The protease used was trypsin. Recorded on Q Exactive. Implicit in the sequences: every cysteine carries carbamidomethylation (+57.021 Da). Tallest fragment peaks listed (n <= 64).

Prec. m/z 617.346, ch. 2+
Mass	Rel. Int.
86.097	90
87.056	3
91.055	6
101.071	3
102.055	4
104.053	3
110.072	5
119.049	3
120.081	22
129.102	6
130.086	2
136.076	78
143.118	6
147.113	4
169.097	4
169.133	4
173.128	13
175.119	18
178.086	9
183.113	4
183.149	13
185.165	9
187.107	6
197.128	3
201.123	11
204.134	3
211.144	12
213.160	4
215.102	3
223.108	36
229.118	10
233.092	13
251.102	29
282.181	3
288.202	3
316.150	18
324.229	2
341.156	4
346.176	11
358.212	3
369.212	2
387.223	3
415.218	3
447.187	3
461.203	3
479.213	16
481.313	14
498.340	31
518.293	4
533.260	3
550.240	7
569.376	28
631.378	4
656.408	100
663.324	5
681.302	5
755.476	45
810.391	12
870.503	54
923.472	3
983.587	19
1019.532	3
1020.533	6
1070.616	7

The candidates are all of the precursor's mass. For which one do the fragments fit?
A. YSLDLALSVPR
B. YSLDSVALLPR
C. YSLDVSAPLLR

(C)
Per candidate, the matched b and y ions number 8 for A, 9 for B and 11 for C.

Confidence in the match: 99%
Fragment ions:
656.41 y6
86.10 imm L/I
136.08 imm Y
870.50 y8
755.48 y7
223.11 a2
498.34 y4
251.10 b2
569.38 y5
983.59 y9
175.12 y1
316.15 int SLD
479.21 b4
481.31 y4-NH3
183.15 int PL-CO
173.13 int SL-CO
233.09 b2-H2O
211.14 int PL
201.12 int SL
346.18 b3-H2O
229.12 int LD
1070.62 y10
187.11 int VS
183.11 int SL-H2O
169.10 int AP
461.20 b4-H2O
415.22 int SLDV
215.10 int DV
282.18 int APL
288.20 y2
324.23 int PLL
369.21 int SAPL